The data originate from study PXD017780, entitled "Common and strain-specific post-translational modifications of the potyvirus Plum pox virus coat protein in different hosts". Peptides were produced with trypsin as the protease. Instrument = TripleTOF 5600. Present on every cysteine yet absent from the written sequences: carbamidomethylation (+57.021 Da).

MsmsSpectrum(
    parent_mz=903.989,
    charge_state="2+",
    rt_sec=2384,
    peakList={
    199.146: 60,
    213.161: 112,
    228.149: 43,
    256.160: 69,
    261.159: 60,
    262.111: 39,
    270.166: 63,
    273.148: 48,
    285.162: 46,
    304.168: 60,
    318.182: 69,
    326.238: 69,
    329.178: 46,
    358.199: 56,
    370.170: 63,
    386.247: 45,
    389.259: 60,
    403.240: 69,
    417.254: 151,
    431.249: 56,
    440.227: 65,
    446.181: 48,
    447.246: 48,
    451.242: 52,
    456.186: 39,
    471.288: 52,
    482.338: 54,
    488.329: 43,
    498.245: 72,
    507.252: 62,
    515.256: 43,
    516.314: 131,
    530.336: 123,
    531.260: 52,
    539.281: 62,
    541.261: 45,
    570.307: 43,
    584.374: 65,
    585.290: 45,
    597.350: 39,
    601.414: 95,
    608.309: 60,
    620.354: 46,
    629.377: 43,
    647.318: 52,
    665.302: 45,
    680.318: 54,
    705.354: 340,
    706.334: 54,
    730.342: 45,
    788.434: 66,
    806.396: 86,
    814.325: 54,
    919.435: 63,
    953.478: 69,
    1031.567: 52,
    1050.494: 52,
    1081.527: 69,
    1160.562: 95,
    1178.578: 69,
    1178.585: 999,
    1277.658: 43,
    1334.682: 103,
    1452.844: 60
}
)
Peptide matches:
1) VILFGVPGAFTPTCSLK, probability 0.99
Chemical formula: C85H135N19O22S | Backbone bonds with an ion: 11 of 16 | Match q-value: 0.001 | Measured neutral mass: 1805.963 Da
Matched peaks: 213.161 b2; 261.159 internal LF; 318.182 internal LFG; 326.238 b3; 507.252 y4; 530.336 b5; 541.261 y10^2; 608.309 y5; 705.354 y6; 806.396 y7; 953.478 y8; 1081.527 y10; 1160.562 y11-H2O; 1178.585 y11; 1277.658 y12; 1334.682 y13